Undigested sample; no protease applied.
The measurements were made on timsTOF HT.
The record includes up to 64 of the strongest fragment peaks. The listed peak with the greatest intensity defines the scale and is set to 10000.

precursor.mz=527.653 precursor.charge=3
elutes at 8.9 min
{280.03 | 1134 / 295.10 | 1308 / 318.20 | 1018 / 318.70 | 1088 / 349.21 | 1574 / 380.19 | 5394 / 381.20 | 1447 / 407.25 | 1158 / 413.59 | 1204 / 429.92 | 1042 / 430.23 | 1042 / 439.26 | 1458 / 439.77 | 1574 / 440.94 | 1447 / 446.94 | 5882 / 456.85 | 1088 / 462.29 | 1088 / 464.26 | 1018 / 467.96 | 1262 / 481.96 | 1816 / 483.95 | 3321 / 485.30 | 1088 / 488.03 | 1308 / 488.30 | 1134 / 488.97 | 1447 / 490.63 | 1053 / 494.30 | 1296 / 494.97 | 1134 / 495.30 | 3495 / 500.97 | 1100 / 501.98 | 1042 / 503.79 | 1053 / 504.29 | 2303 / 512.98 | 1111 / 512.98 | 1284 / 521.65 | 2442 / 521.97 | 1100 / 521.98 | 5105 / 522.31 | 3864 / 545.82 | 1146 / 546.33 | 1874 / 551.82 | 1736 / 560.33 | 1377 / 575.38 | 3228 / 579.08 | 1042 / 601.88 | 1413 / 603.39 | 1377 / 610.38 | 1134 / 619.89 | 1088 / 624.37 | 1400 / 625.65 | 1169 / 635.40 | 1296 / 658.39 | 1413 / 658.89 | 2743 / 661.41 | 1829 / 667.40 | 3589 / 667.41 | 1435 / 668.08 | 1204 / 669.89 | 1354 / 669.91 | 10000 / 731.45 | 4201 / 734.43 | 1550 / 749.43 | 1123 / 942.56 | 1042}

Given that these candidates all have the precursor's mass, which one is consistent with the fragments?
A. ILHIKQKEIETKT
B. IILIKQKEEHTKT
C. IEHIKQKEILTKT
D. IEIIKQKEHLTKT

It is C, IEHIKQKEILTKT. Totals of matched b and y ions: 4 for A, 4 for B, 12 for C and 7 for D.

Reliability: 99%
Matched peaks:
  669.91 y11^2
  446.94 y11^3
  380.19 b3
  731.45 b12^2
  667.40 b11^2
  575.38 y5
  658.89 b11-NH3^2
  521.65 p-H2O^3
  661.41 y11-NH3^2
  551.82 b9-NH3^2
  349.21 y3
  734.43 y12^2
  439.26 b7^2
  658.39 b11-H2O^2
  560.33 b9^2
  749.43 b6
  521.97 p-NH3^3
  462.29 y4
  503.79 b8^2
  942.56 y8-H2O